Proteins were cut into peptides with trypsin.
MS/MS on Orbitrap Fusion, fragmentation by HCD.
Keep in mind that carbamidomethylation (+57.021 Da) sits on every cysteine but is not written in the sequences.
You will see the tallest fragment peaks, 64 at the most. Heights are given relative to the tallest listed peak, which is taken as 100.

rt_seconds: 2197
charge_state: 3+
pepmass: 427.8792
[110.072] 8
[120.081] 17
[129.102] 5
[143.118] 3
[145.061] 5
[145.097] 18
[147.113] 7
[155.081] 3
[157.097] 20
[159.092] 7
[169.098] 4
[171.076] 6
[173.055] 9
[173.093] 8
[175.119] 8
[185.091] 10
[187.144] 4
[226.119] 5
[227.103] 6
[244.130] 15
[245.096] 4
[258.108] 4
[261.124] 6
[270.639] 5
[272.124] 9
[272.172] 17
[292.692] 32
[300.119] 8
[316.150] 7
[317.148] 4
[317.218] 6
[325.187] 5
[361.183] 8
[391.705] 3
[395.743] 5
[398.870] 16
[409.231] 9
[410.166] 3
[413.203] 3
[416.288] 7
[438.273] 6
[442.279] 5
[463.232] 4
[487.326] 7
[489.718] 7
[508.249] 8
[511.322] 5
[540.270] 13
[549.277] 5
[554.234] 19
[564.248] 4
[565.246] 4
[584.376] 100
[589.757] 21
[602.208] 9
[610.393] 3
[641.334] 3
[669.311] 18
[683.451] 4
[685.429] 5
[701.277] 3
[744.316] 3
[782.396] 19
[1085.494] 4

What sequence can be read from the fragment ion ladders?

Precursor m/z 427.8792 at 3+ works out to 1280.616 Da neutral mass.

y series read C-terminus first; origin at water plus a proton (19.018):
y1 175.119: +156.101 = R
y2 272.172: +97.053 = P
y3 409.231: +137.059 = H
y4 540.270: +131.039 = M
y5 669.311: +129.041 = E
y6 782.396: +113.085 = L/I
Mass difference, last y ion to MH+: 499.23 = residues not identified by this step

Reading from the N-terminal end, the b series starts at a proton (1.007):
b2 185.091: +184.084 = a mass that would fit P + S
b3 272.124: +87.033 = S

Between the cleavages of b 272.124 and y 782.396, by the precursor mass: 228.11 = a mass that would fit D + L/I, or E + V, or M + P

That gives {184.084}S{228.11}LEMHPR; these steps do not settle the rest. Any L could be I.

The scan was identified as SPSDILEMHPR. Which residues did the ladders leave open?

184.084: SP, 184.085 by calculation
228.11: DI, 228.111 by calculation
The peptide's calculated mass is 1280.618 Da.

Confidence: 99%
Fragment matches: {"157.10": "a2", "782.40": "y6", "669.31": "y5", "272.17": "y2", "398.87": "y10^3", "244.13": "a3", "540.27": "y4", "185.09": "b2", "409.23": "y3", "272.12": "b3", "175.12": "y1", "300.12": "int(PSD)", "110.07": "immonium H", "316.15": "int(SDI)", "549.28": "y9^2", "270.64": "y4^2", "391.71": "y6^2", "413.20": "int(PSDI)"}